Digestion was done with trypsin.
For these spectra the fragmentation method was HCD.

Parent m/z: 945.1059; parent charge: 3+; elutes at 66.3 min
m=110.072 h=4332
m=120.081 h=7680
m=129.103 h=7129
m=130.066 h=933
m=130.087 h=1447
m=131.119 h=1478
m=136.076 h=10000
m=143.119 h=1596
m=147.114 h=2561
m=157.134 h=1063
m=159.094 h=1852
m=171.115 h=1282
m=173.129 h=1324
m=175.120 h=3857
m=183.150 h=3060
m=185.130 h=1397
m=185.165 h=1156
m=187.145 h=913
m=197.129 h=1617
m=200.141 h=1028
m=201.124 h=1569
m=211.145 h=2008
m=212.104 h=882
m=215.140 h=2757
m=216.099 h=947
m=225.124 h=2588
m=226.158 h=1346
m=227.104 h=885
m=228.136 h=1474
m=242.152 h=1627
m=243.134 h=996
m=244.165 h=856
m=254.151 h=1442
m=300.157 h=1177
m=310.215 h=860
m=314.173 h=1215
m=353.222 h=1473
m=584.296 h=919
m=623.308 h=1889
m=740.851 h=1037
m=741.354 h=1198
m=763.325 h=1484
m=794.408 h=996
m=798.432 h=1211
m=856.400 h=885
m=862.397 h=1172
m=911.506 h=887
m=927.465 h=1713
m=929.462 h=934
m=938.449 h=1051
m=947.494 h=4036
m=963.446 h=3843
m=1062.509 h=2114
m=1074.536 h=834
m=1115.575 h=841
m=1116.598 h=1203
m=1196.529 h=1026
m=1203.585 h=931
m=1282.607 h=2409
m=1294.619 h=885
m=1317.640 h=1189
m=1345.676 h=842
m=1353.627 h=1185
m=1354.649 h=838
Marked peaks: 175.120 = y1, 763.325 = y6, 862.397 = y7, 963.446 = y8, 1062.509 = y9, 1282.607 = y11, 1353.627 = y12, 211.145 = b2, 927.465 = b9, 1074.536 = b10, 1203.585 = b11, 1317.640 = b12, 183.150 = a2, 120.081 = Imm-F, 136.076 = Imm-Y
Candidates, best first:
1. LPGQGFNVNFENYAGYVTVNEESER 99%
Elemental formula: C125H181N33O43 | Calculated mass: 2832.2991 Da | Error: -1.1 ppm | Explained intensity: 37% | Measured neutral mass: 2832.296 Da